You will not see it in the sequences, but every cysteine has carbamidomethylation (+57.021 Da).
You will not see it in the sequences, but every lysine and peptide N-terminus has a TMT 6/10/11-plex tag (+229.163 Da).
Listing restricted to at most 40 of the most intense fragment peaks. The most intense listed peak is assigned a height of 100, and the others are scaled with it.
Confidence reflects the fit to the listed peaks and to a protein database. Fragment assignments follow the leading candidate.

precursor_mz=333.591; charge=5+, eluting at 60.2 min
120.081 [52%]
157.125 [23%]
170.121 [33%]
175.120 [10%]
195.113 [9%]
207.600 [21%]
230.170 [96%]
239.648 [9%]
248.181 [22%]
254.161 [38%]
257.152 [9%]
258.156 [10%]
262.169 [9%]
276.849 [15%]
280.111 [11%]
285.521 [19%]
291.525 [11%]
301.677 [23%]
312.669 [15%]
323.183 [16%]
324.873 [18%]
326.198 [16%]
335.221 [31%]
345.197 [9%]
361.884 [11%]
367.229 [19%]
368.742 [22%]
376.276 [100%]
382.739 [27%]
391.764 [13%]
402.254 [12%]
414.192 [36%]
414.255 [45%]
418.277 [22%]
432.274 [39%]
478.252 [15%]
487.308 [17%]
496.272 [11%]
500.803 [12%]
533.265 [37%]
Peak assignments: 376.276 (y1 +K), 335.221 (y3++ +HR), 391.764 (y4++ +L), 367.229 (b1 +H), 496.272 (b2 +E), 312.669 (b3++ +Q), 230.170 (cleaved tag)
Top candidate: HEQEELHRK (almost certain)
Modified residues: only the fixed ones
Theoretical neutral mass: 1662.9207 Da
Backbone bonds with an ion: 6 of 8
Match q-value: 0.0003
Source protein: Endoribonuclease Dicer (DICER1, Q9UPY3)
Location: 335-343
Species: Homo sapiens
Measured neutral mass: 1662.919 Da
Residues the ladder does not order: H7-R8

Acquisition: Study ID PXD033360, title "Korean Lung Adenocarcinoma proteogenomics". The analysed material came from Homo sapiens. Sample details: material: lung tissue; clinical group: never-smoker lung adenocarcinoma without EGFR or ALK alteration; extract: tryptic peptides, high-pH reversed-phase fraction, global proteome; fraction: 19. The proteins underwent trypsin digestion. Fragmentation was carried out by HCD, with Q Exactive as the instrument.